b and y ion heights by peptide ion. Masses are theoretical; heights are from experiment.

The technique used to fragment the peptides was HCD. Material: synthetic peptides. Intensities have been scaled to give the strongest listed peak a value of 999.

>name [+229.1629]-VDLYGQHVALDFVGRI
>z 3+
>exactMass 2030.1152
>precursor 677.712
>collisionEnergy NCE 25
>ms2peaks
444.266 = 83 [b2], 521.780 = 999 [b7^2], 563.822 = 250 [y10^2], 571.314 = 999 [b8^2], 591.361 = 250 [y5], 606.832 = 583 [b9^2], 663.374 = 250 [b10^2], 706.388 = 250 [y6], 720.888 = 333 [b11^2], 794.436 = 166 [y14^2]
819.472 = 166 [y7], 890.509 = 666 [y8], 905.493 = 250 [b6], 989.578 = 166 [y9]
//

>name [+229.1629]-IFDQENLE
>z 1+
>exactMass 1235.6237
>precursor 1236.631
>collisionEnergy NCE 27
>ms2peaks
343.254 = 230 [b1], 490.323 = 180 [b2], 605.350 = 999 [b3], 733.408 = 310 [b4], 862.451 = 559 [b5], 894.384 = 40 [y7], 976.494 = 649 [b6], 1089.578 = 839 [b7]
//

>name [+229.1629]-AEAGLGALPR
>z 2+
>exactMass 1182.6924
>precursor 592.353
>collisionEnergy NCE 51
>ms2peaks
175.119 = 430 [y1], 272.172 = 360 [y2], 301.207 = 350 [b1], 342.214 = 120 [y7^2], 385.256 = 50 [y3], 430.250 = 490 [b2], 442.253 = 10 [y9^2], 456.293 = 40 [y4], 501.287 = 310 [b3], 513.314 = 50 [y5]
558.308 = 999 [b4], 671.393 = 320 [b5], 683.420 = 20 [y7], 728.414 = 569 [b6], 754.457 = 60 [y8], 799.451 = 70 [b7], 883.500 = 10 [y9]
//

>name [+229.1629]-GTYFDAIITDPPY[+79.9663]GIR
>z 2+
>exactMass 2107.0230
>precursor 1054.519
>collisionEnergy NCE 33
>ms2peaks
175.119 = 30 [y1], 287.192 = 10 [b1], 388.239 = 20 [b2], 551.303 = 30 [b3], 698.371 = 30 [b4], 782.360 = 999 [y6], 813.398 = 140 [b5], 884.435 = 60 [b6], 997.519 = 90 [b7], 1110.603 = 50 [b8]
1211.651 = 10 [b9], 1295.640 = 20 [y11], 1326.678 = 350 [b10]
//

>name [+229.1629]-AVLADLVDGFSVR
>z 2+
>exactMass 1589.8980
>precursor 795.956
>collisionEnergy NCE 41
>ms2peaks
175.119 = 250 [y1], 274.187 = 40 [y2], 301.207 = 440 [b1], 361.219 = 30 [y3], 400.276 = 370 [b2], 508.288 = 20 [y4], 513.360 = 200 [b3], 565.309 = 999 [y5], 584.397 = 90 [b4], 680.336 = 290 [y6]
699.424 = 460 [b5], 779.405 = 30 [y7], 812.508 = 160 [b6], 892.489 = 130 [y8], 911.576 = 50 [b7], 1007.516 = 20 [y9], 1026.603 = 50 [b8], 1078.553 = 40 [y10], 1083.625 = 10 [b9], 1191.637 = 30 [y11]
1290.705 = 20 [y12]
//

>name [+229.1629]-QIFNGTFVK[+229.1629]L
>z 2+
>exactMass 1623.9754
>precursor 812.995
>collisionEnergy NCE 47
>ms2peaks
358.229 = 999 [b1], 471.313 = 310 [b2], 489.360 = 180 [y2], 588.428 = 60 [y3], 618.381 = 90 [b3], 732.424 = 80 [b4], 735.497 = 60 [y4], 789.446 = 80 [b5], 890.493 = 60 [b6], 893.566 = 30 [y6]
1037.562 = 20 [b7]
//

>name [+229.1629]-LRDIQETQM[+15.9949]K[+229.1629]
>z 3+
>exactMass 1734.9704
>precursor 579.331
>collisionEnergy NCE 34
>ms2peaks
250.181 = 22 [b2^2], 262.159 = 34 [y2^2], 307.695 = 999 [b3^2], 326.189 = 45 [y3^2], 343.254 = 22 [b1], 364.237 = 67 [b4^2], 376.276 = 606 [y1], 376.712 = 67 [y4^2], 428.266 = 258 [b5^2], 492.787 = 685 [b6^2]
523.311 = 281 [y2], 543.311 = 707 [b7^2], 607.341 = 460 [b8^2], 614.382 = 101 [b3], 651.370 = 135 [y3], 680.858 = 56 [b9^2], 697.369 = 34 [y9^2], 727.466 = 34 [b4], 752.417 = 123 [y4], 855.525 = 45 [b5]
881.460 = 34 [y5], 984.568 = 90 [b6], 1085.615 = 34 [b7], 1122.603 = 56 [y7]
//

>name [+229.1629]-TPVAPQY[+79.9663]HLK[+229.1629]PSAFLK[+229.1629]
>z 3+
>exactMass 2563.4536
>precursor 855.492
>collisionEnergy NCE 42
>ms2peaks
331.218 = 999 [b1], 376.276 = 769 [y1], 428.271 = 20 [b2], 489.360 = 260 [y2], 527.339 = 519 [b3], 598.376 = 629 [b4], 602.292 = 30 [b8^2], 624.908 = 140 [y7^2], 636.428 = 190 [y3], 681.450 = 90 [y8^2]
707.465 = 150 [y4], 749.979 = 80 [y9^2], 794.497 = 100 [y5], 823.488 = 160 [b6], 871.494 = 30 [y10^2], 891.550 = 939 [y6], 984.050 = 100 [y12^2], 1066.517 = 60 [b7], 1117.629 = 20 [y15^2], 1203.576 = 40 [b8]
1248.808 = 80 [y7], 1361.892 = 30 [y8]
//

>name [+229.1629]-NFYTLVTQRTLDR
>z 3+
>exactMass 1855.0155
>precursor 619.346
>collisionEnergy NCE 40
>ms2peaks
175.119 = 999 [y1], 290.146 = 50 [y2], 344.213 = 190 [b1], 403.230 = 50 [y3], 445.246 = 20 [y7^2], 491.282 = 360 [b2], 494.780 = 20 [y8^2], 504.278 = 120 [y4], 551.322 = 30 [y9^2], 601.846 = 40 [y10^2]
654.345 = 300 [b3], 676.880 = 20 [b9^2], 683.378 = 40 [y11^2], 727.404 = 80 [b10^2], 755.393 = 480 [b4], 756.912 = 40 [y12^2], 783.946 = 30 [b11^2], 841.459 = 220 [b12^2], 868.477 = 240 [b5], 967.545 = 70 [b6]
1453.800 = 30 [b10]
//

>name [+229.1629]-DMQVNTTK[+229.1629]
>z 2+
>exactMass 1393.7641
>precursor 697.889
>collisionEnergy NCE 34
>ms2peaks
345.197 = 999 [b1], 376.276 = 669 [y1], 476.238 = 559 [b2], 477.323 = 430 [y2], 578.371 = 420 [y3], 604.296 = 969 [b3], 692.414 = 989 [y4], 703.365 = 699 [b4], 791.482 = 549 [y5], 817.408 = 400 [b5]
918.455 = 210 [b6], 919.541 = 290 [y6], 1019.503 = 140 [b7], 1050.582 = 340 [y7]
//

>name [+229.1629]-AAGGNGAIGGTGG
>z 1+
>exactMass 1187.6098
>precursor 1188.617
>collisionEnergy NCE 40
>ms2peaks
133.061 = 20 [y2], 234.108 = 20 [y3], 301.207 = 969 [b1], 372.244 = 500 [b2], 429.266 = 280 [b3], 486.287 = 260 [b4], 600.330 = 569 [b5], 657.352 = 999 [b6], 728.389 = 500 [b7], 841.473 = 70 [b8]
898.494 = 30 [b9], 955.516 = 30 [b10]
//